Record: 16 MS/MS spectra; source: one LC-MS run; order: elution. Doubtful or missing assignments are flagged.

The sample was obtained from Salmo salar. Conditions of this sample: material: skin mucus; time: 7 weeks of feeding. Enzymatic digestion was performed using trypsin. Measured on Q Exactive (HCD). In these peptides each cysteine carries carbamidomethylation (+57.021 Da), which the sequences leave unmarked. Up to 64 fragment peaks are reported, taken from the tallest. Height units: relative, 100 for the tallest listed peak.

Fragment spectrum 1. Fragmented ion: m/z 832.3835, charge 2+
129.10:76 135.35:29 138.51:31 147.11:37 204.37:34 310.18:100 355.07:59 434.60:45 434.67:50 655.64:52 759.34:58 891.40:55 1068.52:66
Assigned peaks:
y1-18: 129.10
y1: 147.11
y2: 310.18
y12-17^2: 759.34
y8: 1068.52
Potential peptides: {"KGDYMWSNNKEYK as its M+1 isotope": "probable"}
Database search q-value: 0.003

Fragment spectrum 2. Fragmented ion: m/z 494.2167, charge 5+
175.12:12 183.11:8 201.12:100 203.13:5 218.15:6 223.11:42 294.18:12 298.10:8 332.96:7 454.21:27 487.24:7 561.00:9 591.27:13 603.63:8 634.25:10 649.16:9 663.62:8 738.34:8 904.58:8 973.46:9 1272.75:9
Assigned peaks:
a2: 201.12
y2: 294.18
internal-HC: 298.10
y3: 454.21
y4: 591.27
y5: 738.34
Potential peptides: {"DLSYKDRHWHDDCFHCFK as its M+1 isotope": "possible"}

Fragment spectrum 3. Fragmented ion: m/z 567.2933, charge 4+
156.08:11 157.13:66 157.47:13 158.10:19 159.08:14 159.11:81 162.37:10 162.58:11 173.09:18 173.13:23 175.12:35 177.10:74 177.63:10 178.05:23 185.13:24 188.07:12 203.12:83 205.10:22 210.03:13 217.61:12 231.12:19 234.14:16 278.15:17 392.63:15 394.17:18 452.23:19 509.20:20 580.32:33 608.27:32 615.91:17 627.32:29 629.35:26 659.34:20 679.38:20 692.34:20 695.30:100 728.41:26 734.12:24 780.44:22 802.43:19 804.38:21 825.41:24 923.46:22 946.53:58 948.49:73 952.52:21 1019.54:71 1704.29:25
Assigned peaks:
y1: 175.12
a2: 203.12
b2: 231.12
y3: 452.23
y4: 580.32
y11^2: 627.32
y5: 679.38
y6: 780.44
y8: 952.52
Potential peptides: {"MVLKAEGADPTEATATVKYNR as its M+1 isotope": "probable"}
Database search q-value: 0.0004

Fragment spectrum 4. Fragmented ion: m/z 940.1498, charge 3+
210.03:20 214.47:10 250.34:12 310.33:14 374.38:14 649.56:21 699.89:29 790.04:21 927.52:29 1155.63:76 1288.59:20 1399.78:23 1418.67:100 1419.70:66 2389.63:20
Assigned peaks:
b12^2: 699.89
b8: 927.52
b10: 1155.63
y12: 1418.67
Potential peptides: {"VVRTETIQVEKDPEAELEIETMTR as its M+2 isotope": "possible"}

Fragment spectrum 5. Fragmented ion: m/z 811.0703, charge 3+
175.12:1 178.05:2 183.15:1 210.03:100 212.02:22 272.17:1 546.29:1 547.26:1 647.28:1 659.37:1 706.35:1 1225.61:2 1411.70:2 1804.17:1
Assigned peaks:
y1: 175.12
b6: 547.26
y7: 659.37
Potential peptides: {"MATAATAAGGTGSGGPAVGPMGVGTAVGR as its M+1 isotope": "possible"}

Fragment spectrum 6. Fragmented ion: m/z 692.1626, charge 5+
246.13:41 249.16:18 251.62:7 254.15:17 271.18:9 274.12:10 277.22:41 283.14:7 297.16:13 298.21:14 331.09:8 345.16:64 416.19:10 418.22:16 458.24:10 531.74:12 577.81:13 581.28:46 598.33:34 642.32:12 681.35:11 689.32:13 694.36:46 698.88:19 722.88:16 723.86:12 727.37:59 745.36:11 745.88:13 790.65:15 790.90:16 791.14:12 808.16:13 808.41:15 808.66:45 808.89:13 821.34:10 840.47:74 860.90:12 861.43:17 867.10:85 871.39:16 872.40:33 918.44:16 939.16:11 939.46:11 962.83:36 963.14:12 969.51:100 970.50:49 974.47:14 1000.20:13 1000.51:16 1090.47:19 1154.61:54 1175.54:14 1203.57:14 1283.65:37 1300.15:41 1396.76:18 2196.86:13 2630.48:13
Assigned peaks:
internal-CI-28: 246.13
y2-17: 271.18
internal-CI: 274.12
internal-PGQ: 283.14
b3: 298.21
internal-LAC: 345.16
internal-ACIA: 416.19
b4: 458.24
y9^2: 577.81
y4: 598.33
y10^2: 642.32
y11^2: 698.88
y5: 727.37
y6: 840.47
y22^3: 867.10
y7: 969.51
y26^3: 1000.20
y9: 1154.61
y10: 1283.65
y22^2: 1300.15
y11: 1396.76
Potential peptides: {"LLACIASKPGQCGRVDGYILEGKELEFYLR as its M+1 isotope": "probable"}
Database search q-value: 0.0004

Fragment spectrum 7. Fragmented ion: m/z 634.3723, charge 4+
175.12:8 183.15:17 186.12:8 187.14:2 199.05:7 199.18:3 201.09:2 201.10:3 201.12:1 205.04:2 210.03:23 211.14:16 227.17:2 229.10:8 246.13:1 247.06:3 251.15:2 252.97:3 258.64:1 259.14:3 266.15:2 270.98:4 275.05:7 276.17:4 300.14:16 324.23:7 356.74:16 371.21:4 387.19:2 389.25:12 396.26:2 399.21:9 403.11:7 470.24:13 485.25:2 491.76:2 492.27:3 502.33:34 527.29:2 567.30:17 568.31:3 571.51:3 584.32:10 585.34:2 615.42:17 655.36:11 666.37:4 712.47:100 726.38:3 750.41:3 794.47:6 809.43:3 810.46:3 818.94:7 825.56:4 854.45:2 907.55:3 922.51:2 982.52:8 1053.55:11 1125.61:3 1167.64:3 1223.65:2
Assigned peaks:
y1: 175.12
internal-LP-28: 183.15
b2: 186.12
internal-LI-28: 199.18
internal-AE: 201.09
internal-PM-28: 201.10
internal-LP: 211.14
internal-LI: 227.17
internal-PM: 229.10
y2-17: 259.14
b3-17: 266.15
y2: 276.17
internal-PMA: 300.14
internal-LPL: 324.23
y6^2: 356.74
internal-TLGD: 387.19
y3: 389.25
internal-PGLK: 396.26
internal-PMAV: 399.21
internal-PMAVA: 470.24
b5: 485.25
y4: 502.33
b6-17: 567.30
b6: 584.32
y5: 615.42
b7: 655.36
y6: 712.47
b9: 809.43
b17^2: 818.94
y7: 825.56
b18^2: 854.45
b10: 922.51
Potential peptides: {"GKPMAVAPGLKAETLGDALPLIITR as its M+2 isotope": "confident"}
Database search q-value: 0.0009

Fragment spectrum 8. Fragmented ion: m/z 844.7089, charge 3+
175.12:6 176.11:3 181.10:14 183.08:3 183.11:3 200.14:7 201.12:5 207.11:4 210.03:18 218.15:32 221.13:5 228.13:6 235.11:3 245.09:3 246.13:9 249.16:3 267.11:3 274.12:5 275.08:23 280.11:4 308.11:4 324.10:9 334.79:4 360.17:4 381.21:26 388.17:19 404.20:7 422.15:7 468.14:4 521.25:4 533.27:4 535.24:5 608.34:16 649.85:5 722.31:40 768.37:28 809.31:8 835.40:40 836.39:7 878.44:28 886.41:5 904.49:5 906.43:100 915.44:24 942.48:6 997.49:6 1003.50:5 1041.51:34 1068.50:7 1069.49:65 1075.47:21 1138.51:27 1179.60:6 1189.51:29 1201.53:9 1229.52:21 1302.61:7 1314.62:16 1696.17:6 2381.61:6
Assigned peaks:
y2-18: 200.14
y2-17: 201.12
y2: 218.15
a2: 221.13
internal-LN: 228.13
internal-CL-28: 246.13
internal-CL: 274.12
internal-NC: 275.08
internal-CF-28: 280.11
internal-CF: 308.11
internal-YC: 324.10
y3: 381.21
internal-CLN: 388.17
internal-NCF: 422.15
internal-LNCF: 535.24
y5: 608.34
b6: 722.31
y6: 768.37
b7: 835.40
a8: 878.44
b8: 906.43
y7: 915.44
b9: 1069.49
y8: 1075.47
y9: 1189.51
a10: 1201.53
b10: 1229.52
Potential peptides: {"FTSRDDLAYCLNCFCNLYAK as its M+1 isotope": "confident"}
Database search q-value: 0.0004

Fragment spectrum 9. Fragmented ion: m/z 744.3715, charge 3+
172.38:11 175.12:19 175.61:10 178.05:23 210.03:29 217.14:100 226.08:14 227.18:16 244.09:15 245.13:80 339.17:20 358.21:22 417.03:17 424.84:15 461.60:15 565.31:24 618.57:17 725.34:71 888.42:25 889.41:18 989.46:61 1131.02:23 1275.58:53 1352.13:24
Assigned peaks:
y1: 175.12
a2: 217.14
internal-LL: 227.18
b2: 245.13
b3: 358.21
y4: 565.31
y5: 725.34
y6: 888.42
y7: 989.46
y10: 1275.58
Potential peptides: {"MLLIENLQSAQTYCYQVR as its M+1 isotope": "probable"}
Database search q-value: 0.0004

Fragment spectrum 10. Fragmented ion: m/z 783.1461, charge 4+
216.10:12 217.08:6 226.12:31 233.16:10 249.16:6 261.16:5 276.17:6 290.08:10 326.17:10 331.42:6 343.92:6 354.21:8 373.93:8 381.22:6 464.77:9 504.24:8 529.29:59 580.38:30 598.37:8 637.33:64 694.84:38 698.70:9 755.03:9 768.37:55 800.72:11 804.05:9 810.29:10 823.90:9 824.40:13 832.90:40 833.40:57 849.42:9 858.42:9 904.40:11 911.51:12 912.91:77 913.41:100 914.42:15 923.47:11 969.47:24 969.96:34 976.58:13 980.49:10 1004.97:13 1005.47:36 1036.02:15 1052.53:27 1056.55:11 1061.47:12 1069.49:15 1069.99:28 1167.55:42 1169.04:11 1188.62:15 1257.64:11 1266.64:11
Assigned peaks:
b2: 216.10
internal-DT: 217.08
internal-PQ: 226.12
internal-CE: 290.08
internal-PVE: 326.17
internal-PQK: 354.21
y8^2: 464.77
y9^2: 529.29
internal-PQKLL: 580.38
y11^2: 637.33
y12^2: 694.84
y13^2: 768.37
y14-18^2: 823.90
y14-18^2 iso1: 824.40
y14^2: 832.90
y14^2 iso1: 833.40
y15-17^2: 904.40
y8-17: 911.51
y15^2: 912.91
y15^2 iso1: 913.41
b24^3: 923.47
y17^2: 1004.97
y17^2 iso1: 1005.47
y18^2: 1069.49
y18^2 iso1: 1069.99
y20^2: 1167.55
Potential peptides: {"NTPQKLLPVEALCEFDTDEGQILRGER as its M+1 isotope": "probable", "N(+0.98)TPQKLLPVEALCEFDTDEGQILRGER": "unlikely"}
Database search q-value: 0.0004

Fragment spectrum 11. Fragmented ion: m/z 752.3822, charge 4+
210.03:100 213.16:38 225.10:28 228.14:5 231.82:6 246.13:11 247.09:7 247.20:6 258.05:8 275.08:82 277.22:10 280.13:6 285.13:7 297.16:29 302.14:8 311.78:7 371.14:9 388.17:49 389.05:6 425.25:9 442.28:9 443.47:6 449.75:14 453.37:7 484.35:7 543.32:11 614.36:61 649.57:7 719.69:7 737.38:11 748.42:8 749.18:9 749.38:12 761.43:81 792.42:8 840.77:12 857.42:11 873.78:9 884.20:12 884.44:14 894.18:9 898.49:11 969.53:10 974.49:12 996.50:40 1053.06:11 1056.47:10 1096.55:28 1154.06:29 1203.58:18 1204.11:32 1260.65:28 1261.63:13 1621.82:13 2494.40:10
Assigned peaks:
internal-IV: 213.16
a2: 247.09
b2-17: 258.05
b2: 275.08
internal-HF: 285.13
b3-17: 371.14
b3: 388.17
y4-17: 425.25
y4: 442.28
y8^2: 449.75
y5: 543.32
y6: 614.36
y7: 761.43
y14-18^2: 857.42
y8: 898.49
y9: 969.53
y16^2: 996.50
y17^2: 1053.06
y18^2: 1096.55
y19^2: 1154.06
y11: 1261.63
Potential peptides: {"NCIVLVDSLPYRQWYEAHFATPLGR as its M+1 isotope": "confident"}
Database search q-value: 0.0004

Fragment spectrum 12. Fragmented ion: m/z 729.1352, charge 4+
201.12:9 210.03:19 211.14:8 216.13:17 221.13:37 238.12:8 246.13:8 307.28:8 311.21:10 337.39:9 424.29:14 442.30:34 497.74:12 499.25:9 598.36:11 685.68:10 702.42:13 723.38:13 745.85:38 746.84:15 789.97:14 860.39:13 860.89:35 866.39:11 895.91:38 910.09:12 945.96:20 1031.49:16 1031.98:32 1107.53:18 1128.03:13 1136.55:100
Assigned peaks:
internal-LSKL: 442.30
y8^2: 497.74
b14-18^2: 702.42
y12^2: 745.85
y14^2: 860.39
y14^2 iso1: 860.89
y15^2: 895.91
y18^2: 1031.49
y20-17^2: 1128.03
y20^2: 1136.55
Potential peptides: {"VVLSKLPIGDVATQYFADRDLFCAGR as its M+2 isotope": "possible"}

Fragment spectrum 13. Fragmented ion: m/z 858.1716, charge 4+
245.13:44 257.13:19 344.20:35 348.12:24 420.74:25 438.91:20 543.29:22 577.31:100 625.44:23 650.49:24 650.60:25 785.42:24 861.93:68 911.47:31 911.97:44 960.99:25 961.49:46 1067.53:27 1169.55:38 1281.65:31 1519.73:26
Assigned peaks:
y4-17^2: 245.13
internal-QQ: 257.13
internal-PFV: 344.20
b3: 348.12
y5: 577.31
y15^2: 861.93
y16^2: 911.47
y16^2 iso1: 911.97
y17^2: 960.99
y17^2 iso1: 961.49
y13-17: 1519.73
Potential peptides: {"MSEVVEKDGSMAPFVVSVQQLTKMDDAMVTR as its M+1 isotope": "possible"}

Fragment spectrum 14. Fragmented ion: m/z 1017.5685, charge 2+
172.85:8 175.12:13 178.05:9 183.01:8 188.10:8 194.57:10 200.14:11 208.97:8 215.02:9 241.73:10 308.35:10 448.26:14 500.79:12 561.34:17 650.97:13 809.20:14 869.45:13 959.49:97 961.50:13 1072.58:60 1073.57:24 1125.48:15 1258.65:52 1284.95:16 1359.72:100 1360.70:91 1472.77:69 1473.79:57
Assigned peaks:
y1: 175.12
b2: 200.14
b4: 448.26
b5: 561.34
y9: 959.49
y10: 1072.58
y11: 1258.65
y12: 1359.72
y13: 1472.77
b13: 1473.79
Potential peptides: {"AKFTLITWIGENVSGLQR as its M+1 isotope": "confident"}
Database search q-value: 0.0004

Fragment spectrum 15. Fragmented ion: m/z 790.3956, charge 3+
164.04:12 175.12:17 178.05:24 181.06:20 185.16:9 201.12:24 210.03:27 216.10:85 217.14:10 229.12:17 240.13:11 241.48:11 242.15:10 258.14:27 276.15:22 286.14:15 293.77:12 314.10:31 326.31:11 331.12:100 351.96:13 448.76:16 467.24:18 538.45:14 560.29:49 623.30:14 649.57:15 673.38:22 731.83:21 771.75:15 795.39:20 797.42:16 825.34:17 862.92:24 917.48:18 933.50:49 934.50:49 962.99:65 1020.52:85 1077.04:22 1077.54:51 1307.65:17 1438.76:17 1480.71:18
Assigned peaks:
b2: 216.10
internal-AAV: 242.15
y2-18: 258.14
y2: 276.15
b3-17: 314.10
b3: 331.12
y14^2: 797.42
y15^2: 862.92
y17^2: 962.99
y19^2: 1077.04
y19^2 iso1: 1077.54
y13: 1480.71
Potential peptides: {"SQDLSLMLAEVRSEYEAAVEK as its M+1 isotope": "probable"}
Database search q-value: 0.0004

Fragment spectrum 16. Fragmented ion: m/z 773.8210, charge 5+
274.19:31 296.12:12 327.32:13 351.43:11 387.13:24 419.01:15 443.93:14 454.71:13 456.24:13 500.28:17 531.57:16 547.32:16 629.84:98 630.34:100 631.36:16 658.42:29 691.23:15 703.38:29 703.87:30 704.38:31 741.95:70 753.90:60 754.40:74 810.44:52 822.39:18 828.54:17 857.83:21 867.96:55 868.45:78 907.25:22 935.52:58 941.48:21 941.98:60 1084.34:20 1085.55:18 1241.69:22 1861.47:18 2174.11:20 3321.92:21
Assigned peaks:
y2: 274.19
internal-PCE: 387.13
y4: 500.28
y11^2: 629.84
y11^2 iso1: 630.34
y12^2: 703.38
y12^2 iso1: 703.87
y12^2 iso2: 704.38
b13^2: 741.95
y13^2: 753.90
y13^2 iso1: 754.40
y14^2: 810.44
y15^2: 867.96
y15^2 iso1: 868.45
y16^2: 941.48
y16^2 iso1: 941.98
Potential peptides: {"LKTLLVERPLTFAPCELFDLTFPGGFMLRPEVR as its M+2 isotope": "probable"}
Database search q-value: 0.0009